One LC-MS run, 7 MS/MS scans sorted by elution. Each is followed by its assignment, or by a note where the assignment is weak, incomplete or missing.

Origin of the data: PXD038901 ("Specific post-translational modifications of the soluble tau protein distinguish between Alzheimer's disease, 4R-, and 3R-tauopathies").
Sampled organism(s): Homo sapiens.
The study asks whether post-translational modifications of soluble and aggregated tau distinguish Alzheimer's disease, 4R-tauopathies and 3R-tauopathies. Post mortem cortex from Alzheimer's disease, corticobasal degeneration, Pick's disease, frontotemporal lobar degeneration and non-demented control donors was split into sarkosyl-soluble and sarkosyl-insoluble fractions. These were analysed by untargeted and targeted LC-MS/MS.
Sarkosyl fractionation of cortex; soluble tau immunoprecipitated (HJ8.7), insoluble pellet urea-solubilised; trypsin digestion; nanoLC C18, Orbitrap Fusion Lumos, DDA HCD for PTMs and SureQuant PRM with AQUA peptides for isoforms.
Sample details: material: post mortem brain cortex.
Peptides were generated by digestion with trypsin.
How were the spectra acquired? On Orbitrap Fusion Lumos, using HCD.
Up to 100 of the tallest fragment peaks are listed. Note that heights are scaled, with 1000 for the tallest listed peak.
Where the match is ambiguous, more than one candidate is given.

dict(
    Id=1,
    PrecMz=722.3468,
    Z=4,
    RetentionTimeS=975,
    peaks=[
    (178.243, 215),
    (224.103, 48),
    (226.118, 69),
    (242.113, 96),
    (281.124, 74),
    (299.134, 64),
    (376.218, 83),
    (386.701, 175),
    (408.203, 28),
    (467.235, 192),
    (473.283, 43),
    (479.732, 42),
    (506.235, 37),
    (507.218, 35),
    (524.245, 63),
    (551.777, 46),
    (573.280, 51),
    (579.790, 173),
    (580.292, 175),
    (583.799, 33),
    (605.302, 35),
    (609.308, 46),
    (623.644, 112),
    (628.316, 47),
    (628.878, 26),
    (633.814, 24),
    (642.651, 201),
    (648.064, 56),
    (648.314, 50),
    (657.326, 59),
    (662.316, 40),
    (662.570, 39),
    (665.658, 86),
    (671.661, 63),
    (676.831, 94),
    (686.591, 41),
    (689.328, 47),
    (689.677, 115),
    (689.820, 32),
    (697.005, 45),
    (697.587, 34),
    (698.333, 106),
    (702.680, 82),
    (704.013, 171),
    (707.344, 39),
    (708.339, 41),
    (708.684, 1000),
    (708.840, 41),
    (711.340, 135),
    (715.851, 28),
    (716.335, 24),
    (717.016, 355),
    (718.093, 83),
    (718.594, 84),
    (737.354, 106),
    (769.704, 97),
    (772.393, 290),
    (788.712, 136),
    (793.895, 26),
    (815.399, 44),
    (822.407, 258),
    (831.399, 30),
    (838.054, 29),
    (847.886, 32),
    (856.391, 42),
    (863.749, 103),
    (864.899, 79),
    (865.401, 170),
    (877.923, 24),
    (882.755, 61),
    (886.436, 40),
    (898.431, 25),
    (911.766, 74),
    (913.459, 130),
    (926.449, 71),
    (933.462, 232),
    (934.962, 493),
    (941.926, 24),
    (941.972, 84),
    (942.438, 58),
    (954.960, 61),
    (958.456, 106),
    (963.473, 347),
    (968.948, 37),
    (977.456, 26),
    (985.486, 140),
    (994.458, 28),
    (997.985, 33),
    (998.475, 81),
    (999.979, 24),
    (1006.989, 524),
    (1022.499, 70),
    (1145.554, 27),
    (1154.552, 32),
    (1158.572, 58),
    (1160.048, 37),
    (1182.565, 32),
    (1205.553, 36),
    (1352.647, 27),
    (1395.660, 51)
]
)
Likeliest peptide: GPSGPQGPGGPP[+15.9949]GPKGNSGEPGAP[+15.9949]GSKGDTGAK
Assignment confidence: long shot, 20%
Other possibilities: GPSGPQGP[+15.9949]GGPPGPKGNSGEPGAP[+15.9949]GSKGDTGAK (long shot, 20%)
Measured neutral mass: 2885.358 Da
Fragment annotation, assuming the first: {"b3-H2O+": 224.10, "b3+": 242.11, "b4-H2O+": 281.12, "b4+": 299.13, "y4+": 376.22, "y10++": 467.24, "b6-H2O+": 506.24, "b6-NH3+": 507.22, "b6+": 524.25, "y13++": 579.79, "y13++ isotope": 580.29, "b15-H2O++": 633.81, "y16++": 716.34, "p-NH3++++": 718.09, "b20-NH3++": 856.39, "b20++": 864.90, "y10+": 933.46, "b23-NH3++": 968.95, "b23++": 977.46, "y13+": 1158.57}

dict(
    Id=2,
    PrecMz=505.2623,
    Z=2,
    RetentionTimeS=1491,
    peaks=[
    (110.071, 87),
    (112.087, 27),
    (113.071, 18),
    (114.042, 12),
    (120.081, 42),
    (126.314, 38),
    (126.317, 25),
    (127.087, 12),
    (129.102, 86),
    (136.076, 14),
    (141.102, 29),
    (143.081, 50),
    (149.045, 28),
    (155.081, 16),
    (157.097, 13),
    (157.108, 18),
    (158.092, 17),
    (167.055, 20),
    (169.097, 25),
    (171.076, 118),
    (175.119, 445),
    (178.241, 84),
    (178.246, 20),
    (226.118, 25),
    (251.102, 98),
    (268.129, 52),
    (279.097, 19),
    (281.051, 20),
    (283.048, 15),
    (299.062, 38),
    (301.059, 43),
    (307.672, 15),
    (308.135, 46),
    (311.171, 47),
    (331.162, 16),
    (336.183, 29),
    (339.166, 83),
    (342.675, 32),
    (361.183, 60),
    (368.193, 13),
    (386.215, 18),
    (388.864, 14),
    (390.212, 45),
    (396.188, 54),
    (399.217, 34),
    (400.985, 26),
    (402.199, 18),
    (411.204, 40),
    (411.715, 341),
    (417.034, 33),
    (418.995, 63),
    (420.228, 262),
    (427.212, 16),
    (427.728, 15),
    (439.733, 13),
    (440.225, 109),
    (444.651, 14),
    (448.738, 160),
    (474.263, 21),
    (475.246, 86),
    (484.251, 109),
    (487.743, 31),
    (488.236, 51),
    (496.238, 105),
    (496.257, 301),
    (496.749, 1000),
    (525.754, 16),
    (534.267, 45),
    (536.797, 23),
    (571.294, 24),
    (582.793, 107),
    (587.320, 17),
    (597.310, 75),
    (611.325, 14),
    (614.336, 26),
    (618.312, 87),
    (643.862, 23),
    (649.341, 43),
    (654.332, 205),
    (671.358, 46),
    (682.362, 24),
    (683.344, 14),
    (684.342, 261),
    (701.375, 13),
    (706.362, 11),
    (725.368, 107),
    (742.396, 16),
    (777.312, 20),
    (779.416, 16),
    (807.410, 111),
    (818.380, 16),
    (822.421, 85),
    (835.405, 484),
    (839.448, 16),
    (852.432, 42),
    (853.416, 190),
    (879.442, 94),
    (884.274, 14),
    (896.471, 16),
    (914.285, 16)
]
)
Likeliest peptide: [+43.0058]-IFGLM[+15.9949]VDR
Assignment confidence: very likely, 85%
Other possibilities: none close
Modified residues: carbamylation on the N-terminus and oxidation on M5 | Formula: C44H72N12O13S | Theoretical neutral mass: 1008.5063 Da | Share of listed intensity explained: 40% | Protein's organism: Homo sapiens | Measured neutral mass: 1008.510 Da | Order not fixed by the main ion series: M5-D7
Fragment annotation: {"immonium R-NH3": 112.09, "immonium F": 120.08, "a1+": 129.10, "b1+": 157.10, "y1-H2O+": 157.11, "y1-NH3+": 158.09, "y1+": 175.12, "b3+": 361.18, "y7++": 427.21, "b4+": 474.26, "p-H2O++": 496.26, "p-NH3++": 496.75, "y5+": 649.34, "y6+": 706.36, "a7+": 807.41, "b7+": 835.41, "y7+": 853.42}

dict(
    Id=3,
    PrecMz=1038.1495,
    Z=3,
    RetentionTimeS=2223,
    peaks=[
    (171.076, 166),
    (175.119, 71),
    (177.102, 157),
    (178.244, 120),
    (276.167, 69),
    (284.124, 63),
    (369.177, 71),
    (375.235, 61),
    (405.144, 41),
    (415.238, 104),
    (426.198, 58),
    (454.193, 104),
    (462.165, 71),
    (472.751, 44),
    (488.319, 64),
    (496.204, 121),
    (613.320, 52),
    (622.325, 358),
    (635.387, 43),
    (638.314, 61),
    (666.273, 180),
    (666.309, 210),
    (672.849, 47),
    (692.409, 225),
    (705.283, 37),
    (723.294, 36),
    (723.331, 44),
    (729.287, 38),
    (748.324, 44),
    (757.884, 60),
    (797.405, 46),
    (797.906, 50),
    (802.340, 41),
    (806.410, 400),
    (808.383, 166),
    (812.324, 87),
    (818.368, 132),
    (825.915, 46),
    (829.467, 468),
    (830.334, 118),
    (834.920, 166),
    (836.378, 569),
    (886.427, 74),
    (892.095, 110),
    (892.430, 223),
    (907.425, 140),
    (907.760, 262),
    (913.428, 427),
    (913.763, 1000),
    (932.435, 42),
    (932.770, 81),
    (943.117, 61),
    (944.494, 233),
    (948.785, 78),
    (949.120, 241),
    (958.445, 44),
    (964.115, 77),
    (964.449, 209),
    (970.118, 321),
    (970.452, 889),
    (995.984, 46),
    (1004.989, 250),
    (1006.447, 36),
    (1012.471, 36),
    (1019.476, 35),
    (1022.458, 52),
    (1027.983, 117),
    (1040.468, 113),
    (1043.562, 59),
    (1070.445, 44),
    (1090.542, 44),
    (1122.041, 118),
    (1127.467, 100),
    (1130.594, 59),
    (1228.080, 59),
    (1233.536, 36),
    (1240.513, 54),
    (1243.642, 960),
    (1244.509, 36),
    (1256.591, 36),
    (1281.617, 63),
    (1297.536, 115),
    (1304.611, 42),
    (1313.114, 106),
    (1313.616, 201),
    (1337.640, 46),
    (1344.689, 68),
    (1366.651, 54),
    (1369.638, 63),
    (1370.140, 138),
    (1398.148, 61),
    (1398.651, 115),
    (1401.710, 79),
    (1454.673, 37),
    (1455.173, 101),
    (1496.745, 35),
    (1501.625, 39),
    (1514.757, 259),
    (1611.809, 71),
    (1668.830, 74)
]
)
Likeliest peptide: GFP[+15.9949]GP[+15.9949]P[+15.9949]GPDGLP[+15.9949]GSM[+15.9949]GPP[+15.9949]GTP[+15.9949]SVDHGFLVTR
Assignment confidence: likely, 75%
Other possibilities: none close
Measured neutral mass: 3111.427 Da
Fragment annotation: {"y1+": 175.12, "a2+": 177.10, "y2+": 276.17, "internal-P[+15.9949]GP[+15.9949]": 284.12, "internal-PP[+15.9949]GT": 369.18, "y3+": 375.24, "internal-P[+15.9949]GSM[+15.9949]": 405.14, "y7++": 415.24, "internal-P[+15.9949]GP[+15.9949]P[+15.9949]G": 454.19, "internal-P[+15.9949]GSM[+15.9949]G": 462.17, "y8++": 472.75, "y4+": 488.32, "internal-P[+15.9949]P[+15.9949]GPD": 496.20, "y11-H2O++": 613.32, "y11++": 622.33, "y5+": 635.39, "y12++": 672.85, "y6+": 692.41, "y14++": 757.88, "y15-H2O++": 797.41, "y15-H2O++ isotope": 797.91, "y15++": 806.41, "y16-H2O++": 825.92, "y7+": 829.47, "y16++": 834.92, "y28+++": 932.44, "y28+++ isotope": 932.77, "y8+": 944.49, "y29+++": 970.12, "y29+++ isotope": 970.45, "a11+": 1012.47, "b11-H2O+": 1022.46, "y20-H2O++": 1027.98, "b11+": 1040.47, "y9+": 1043.56, "y22++": 1122.04, "y10+": 1130.59, "y24++": 1228.08, "y11+": 1243.64, "y25++": 1256.59, "y26-NH3++": 1304.61, "y26++": 1313.11, "y26++ isotope": 1313.62, "y27-CH4SO++": 1337.64, "y12+": 1344.69, "y27++": 1369.64, "y27++ isotope": 1370.14, "y28++": 1398.15, "y28++ isotope": 1398.65, "y13+": 1401.71, "y29++": 1454.67, "y29++ isotope": 1455.17, "y14-H2O+": 1496.75, "b16+": 1501.63, "y14+": 1514.76, "y15+": 1611.81, "y16+": 1668.83}

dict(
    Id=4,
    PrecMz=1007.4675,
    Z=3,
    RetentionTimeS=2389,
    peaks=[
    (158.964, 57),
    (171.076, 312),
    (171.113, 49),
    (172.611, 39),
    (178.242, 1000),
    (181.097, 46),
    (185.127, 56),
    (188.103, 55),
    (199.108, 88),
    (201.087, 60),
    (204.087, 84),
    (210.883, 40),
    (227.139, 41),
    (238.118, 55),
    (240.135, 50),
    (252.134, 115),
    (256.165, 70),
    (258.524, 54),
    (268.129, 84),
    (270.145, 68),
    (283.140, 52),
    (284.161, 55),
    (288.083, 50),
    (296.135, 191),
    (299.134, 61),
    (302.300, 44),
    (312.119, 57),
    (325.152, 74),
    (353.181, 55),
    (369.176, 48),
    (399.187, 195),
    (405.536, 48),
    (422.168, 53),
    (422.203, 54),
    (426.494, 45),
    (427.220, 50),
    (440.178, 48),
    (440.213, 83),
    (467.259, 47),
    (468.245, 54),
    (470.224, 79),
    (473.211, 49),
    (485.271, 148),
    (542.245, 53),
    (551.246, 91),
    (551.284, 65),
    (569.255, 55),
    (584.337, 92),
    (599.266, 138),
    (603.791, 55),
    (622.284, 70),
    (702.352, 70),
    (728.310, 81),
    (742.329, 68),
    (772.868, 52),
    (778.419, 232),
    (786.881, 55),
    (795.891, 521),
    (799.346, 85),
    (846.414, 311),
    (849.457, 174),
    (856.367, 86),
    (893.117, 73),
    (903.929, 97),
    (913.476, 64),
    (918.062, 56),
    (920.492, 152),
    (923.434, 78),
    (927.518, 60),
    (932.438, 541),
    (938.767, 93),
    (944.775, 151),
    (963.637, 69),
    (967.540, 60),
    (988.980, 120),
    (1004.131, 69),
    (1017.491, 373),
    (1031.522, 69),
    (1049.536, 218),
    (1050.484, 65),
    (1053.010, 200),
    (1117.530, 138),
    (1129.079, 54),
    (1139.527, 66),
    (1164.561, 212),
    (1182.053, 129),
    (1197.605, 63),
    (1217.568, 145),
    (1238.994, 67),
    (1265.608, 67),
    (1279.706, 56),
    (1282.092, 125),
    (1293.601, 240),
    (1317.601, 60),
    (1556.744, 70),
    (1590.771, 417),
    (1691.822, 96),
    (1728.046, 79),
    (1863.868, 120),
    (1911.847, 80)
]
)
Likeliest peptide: STPTAEAEEAGIGDTPSLEDEAAGHVTQAR[+10.0083]
Assignment confidence: near certain, 99%
Other possibilities: none close
Modified residues: a heavy SILAC label on R30 | Formula: C117[13C]6H196N32[15N]4O52 | Theoretical neutral mass: 3019.3882 Da | Share of listed intensity explained: 63% | Protein's organism: Homo sapiens | Measured neutral mass: 3019.381 Da | Order not fixed by the main ion series: S1-T2, P3-T4, P16-L18, G24-H25, T27-Q28
Fragment annotation: {"b2-H2O+": 171.08, "internal-GI": 171.11, "internal-TP-H2O": 181.10, "y1+": 185.13, "internal-TP": 199.11, "internal-AE": 201.09, "internal-PTA-H2O": 252.13, "y2+": 256.17, "b3-H2O+": 268.13, "internal-PTA": 270.15, "y5-NH3++": 284.16, "b4-H2O+": 369.18, "internal-PTAE": 399.19, "internal-PSLE": 427.22, "b5-H2O+": 440.21, "y4-H2O+": 467.26, "y4-NH3+": 468.25, "internal-PTAEA": 470.22, "y4+": 485.27, "internal-PSLED": 542.25, "b6-H2O+": 569.26, "y5+": 584.34, "internal-PTAEAE": 599.27, "y7+": 778.42, "y15-H2O++": 786.88, "y15++": 795.89, "y16++": 846.41, "y8+": 849.46, "y17++": 903.93, "y9+": 920.49, "y18-H2O++": 923.43, "y18++": 932.44, "y28+++": 944.78, "y19++": 988.98, "y20++": 1017.49, "y10-H2O+": 1031.52, "y10+": 1049.54, "y21++": 1053.01, "y22++": 1117.53, "b12-H2O+": 1139.53, "y11+": 1164.56, "y23++": 1182.05, "y24++": 1217.57, "y25++": 1282.09, "y12+": 1293.60, "y26++": 1317.60, "y15+": 1590.77, "y16+": 1691.82, "y18+": 1863.87}

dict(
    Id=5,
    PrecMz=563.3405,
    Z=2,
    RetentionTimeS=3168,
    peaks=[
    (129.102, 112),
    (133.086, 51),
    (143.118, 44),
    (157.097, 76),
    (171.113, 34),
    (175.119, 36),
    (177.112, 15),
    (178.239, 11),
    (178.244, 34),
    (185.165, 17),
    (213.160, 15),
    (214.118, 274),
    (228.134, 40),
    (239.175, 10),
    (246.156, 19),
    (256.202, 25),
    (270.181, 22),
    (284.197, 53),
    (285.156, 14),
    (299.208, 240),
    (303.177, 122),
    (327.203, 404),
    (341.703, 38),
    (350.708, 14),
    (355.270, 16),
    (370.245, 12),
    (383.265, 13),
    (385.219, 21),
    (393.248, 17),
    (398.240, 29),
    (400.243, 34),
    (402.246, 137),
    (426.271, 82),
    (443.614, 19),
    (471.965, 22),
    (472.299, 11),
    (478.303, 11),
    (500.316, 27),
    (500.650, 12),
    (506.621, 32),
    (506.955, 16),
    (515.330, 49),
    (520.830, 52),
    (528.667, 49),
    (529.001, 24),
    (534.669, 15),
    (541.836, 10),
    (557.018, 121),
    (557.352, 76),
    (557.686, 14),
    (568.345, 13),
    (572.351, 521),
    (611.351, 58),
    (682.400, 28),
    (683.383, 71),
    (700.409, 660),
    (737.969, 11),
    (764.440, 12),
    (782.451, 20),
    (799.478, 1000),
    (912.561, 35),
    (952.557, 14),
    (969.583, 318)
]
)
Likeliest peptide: [+43.0058]-LGIVQGIVGAR
Assignment confidence: very likely, 90%
Other possibilities: none close
Modified residues: carbamylation on the N-terminus | Formula: C49H88N16O14 | Theoretical neutral mass: 1124.6666 Da | Share of listed intensity explained: 84% | Protein's organism: Homo sapiens | Measured neutral mass: 1124.666 Da | Order not fixed by the main ion series: none
Fragment annotation: {"a1+": 129.10, "internal-GI-CO": 143.12, "b1+": 157.10, "internal-GI": 171.11, "y1+": 175.12, "internal-IV-CO": 185.17, "internal-IV": 213.16, "b2+": 214.12, "internal-VQ": 228.13, "y2+": 246.16, "internal-GIV": 270.18, "internal-VQG": 285.16, "a3+": 299.21, "y3+": 303.18, "b3+": 327.20, "y7++": 350.71, "y4-NH3+": 385.22, "internal-GIVQ": 398.24, "y8++": 400.24, "y4+": 402.25, "b4+": 426.27, "y5+": 515.33, "y6+": 572.35, "b6+": 611.35, "y7-NH3+": 683.38, "y7+": 700.41, "y8-NH3+": 782.45, "y8+": 799.48, "y9+": 912.56, "y10-NH3+": 952.56, "y10+": 969.58}

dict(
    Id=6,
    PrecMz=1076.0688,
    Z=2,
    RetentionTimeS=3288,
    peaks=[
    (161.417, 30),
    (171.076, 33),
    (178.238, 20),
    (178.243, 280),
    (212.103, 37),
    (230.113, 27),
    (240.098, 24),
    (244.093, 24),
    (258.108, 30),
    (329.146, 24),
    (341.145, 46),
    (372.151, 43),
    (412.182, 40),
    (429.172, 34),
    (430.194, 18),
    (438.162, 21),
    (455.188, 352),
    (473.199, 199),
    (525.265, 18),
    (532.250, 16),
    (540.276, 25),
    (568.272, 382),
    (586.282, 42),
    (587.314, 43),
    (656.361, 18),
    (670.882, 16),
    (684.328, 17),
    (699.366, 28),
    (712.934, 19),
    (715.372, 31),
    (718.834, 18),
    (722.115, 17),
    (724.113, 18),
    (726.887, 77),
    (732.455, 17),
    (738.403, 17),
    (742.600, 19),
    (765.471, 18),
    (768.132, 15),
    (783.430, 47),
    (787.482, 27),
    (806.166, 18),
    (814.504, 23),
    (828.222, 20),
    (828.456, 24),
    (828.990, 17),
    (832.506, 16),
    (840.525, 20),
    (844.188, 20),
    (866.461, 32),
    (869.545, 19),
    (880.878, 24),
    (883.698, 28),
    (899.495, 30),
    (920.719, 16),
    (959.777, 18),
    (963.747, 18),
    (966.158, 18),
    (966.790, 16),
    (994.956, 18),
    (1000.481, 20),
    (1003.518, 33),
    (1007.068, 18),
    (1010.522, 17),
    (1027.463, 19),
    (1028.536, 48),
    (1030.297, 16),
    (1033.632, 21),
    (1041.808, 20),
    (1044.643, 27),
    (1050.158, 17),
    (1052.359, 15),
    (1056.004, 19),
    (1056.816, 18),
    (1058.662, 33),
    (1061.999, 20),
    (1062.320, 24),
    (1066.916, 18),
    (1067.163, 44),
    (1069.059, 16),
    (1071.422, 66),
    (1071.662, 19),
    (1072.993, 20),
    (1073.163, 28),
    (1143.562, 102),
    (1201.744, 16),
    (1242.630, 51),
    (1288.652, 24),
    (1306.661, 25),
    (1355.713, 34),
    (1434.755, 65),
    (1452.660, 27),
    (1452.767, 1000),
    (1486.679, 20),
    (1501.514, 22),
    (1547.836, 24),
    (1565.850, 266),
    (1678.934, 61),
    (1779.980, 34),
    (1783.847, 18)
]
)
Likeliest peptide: [+43.0058]-AEQTILPLVDEALQHTTTK
Assignment confidence: very likely, 90%
Other possibilities: none close
Modified residues: carbamylation on the N-terminus | Formula: C93H155N25O33 | Theoretical neutral mass: 2150.1219 Da | Share of listed intensity explained: 63% | Protein's organism: Homo sapiens | Measured neutral mass: 2150.123 Da | Order not fixed by the main ion series: A1-E2, H15-K19
Fragment annotation: {"internal-QT-H2O": 212.10, "internal-QT": 230.11, "internal-EQ-H2O": 240.10, "b2+": 244.09, "internal-EQ": 258.11, "b3+": 372.15, "b4-H2O+": 455.19, "b4+": 473.20, "b5-H2O+": 568.27, "b5+": 586.28, "y5+": 587.31, "b6+": 699.37, "y6+": 715.37, "y13++": 726.89, "y14++": 783.43, "y7+": 828.46, "y8+": 899.50, "y9-H2O+": 1010.52, "y9+": 1028.54, "y10+": 1143.56, "y11+": 1242.63, "b12-NH3+": 1306.66, "y12+": 1355.71, "y13-H2O+": 1434.76, "y13+": 1452.77, "y14-H2O+": 1547.84, "y14+": 1565.85, "y15+": 1678.93, "y16+": 1779.98}

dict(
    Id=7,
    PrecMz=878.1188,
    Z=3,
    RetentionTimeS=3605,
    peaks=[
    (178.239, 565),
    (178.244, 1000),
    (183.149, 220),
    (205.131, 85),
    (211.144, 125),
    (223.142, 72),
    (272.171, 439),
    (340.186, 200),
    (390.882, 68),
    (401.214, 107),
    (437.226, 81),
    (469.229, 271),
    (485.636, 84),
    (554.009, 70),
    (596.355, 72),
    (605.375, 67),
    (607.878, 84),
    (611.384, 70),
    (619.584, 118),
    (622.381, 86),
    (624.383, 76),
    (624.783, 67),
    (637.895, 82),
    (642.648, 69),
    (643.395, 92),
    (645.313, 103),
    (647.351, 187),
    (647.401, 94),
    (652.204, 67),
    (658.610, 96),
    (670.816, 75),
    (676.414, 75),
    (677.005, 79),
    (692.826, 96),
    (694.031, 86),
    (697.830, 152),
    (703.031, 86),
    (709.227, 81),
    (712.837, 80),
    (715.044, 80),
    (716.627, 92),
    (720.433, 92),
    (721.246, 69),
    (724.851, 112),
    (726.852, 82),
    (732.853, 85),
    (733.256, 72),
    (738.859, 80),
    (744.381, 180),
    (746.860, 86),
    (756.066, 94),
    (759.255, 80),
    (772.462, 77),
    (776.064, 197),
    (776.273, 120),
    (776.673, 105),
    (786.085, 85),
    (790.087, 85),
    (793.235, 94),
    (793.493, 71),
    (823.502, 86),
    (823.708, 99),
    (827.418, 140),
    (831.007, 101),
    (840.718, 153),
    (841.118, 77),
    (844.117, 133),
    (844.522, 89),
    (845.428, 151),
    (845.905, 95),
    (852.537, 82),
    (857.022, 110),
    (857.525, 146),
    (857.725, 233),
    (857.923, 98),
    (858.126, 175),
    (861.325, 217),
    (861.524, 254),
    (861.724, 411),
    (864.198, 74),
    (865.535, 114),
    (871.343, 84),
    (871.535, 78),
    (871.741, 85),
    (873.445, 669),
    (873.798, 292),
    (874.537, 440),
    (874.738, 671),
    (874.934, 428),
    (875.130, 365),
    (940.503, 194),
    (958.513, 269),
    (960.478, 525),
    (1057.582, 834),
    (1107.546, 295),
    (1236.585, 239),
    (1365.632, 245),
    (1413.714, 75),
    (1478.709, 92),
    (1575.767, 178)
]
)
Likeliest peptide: [+43.0058]-FFLHGVTLVPIEEFSPEFVEPR
Assignment confidence: toss-up, 60%
Other possibilities: none close
Measured neutral mass: 2631.335 Da
Fragment annotation: {"y2+": 272.17, "internal-PIE": 340.19, "y3+": 401.21, "y7++": 437.23, "internal-PIEE": 469.23, "b5+": 645.31, "y5+": 647.35, "b6+": 744.38, "b7-H2O+": 827.42, "b7+": 845.43, "y7+": 873.45, "b8-H2O+": 940.50, "b8+": 958.51, "y8+": 960.48, "b9+": 1057.58, "y9+": 1107.55, "y10+": 1236.59, "y11+": 1365.63, "y12+": 1478.71, "y13+": 1575.77}